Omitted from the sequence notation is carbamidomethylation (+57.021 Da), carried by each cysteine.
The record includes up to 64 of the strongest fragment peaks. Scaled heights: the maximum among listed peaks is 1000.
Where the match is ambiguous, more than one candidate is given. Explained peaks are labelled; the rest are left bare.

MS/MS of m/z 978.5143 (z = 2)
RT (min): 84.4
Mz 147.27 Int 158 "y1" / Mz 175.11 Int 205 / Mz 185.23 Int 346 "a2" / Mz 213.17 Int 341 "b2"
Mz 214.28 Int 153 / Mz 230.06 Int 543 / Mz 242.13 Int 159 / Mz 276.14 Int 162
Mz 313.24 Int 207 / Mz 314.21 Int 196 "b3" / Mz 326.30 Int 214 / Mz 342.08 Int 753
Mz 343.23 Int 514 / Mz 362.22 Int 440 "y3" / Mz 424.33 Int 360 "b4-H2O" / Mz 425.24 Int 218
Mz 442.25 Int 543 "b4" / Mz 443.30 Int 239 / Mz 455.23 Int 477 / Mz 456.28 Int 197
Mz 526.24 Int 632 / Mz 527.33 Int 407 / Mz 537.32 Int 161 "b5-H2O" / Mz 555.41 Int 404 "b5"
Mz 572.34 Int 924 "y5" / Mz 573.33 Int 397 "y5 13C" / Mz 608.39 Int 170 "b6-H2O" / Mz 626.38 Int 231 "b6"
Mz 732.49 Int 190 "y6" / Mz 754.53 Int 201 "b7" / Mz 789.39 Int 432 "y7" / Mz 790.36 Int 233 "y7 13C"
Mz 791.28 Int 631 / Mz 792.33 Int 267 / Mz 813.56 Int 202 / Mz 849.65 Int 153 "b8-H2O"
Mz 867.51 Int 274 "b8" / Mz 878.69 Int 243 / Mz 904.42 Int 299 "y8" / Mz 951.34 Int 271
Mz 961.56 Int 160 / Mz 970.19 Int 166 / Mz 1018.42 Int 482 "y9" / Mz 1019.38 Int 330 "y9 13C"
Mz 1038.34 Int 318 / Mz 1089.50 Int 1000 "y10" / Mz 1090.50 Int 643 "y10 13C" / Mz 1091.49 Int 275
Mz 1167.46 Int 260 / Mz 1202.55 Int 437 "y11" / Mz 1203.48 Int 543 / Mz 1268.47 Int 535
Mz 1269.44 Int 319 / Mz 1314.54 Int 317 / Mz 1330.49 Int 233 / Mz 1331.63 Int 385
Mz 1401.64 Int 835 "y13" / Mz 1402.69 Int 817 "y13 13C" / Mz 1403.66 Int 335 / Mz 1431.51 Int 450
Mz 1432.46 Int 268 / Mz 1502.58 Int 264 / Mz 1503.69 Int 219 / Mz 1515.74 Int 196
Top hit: VITQIAQLANDGCPLSQK (very high)
Calculated monoisotopic mass: 1955.0146 Da
Precursor error: -0.3 ppm
Explained intensity: 48%
Cleavages seen: 14 of 17
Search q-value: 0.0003
Source protein: Collagen alpha-1(XXVIII) chain (col28a2a, F1QAB3)
Protein positions: 239-256
Protein's organism: Danio rerio
Order taken from the database: V1-I2, P14-L15, S16-Q17

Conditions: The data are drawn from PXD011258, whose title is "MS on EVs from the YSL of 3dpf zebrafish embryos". The origin of the sample is Danio rerio. Experimental condition: material: extracellular vesicles. Enzymatic digestion was performed using trypsin. Instrument and fragmentation method: LTQ Orbitrap, HCD. The fragment scans are low resolution (about ±0.5 m/z).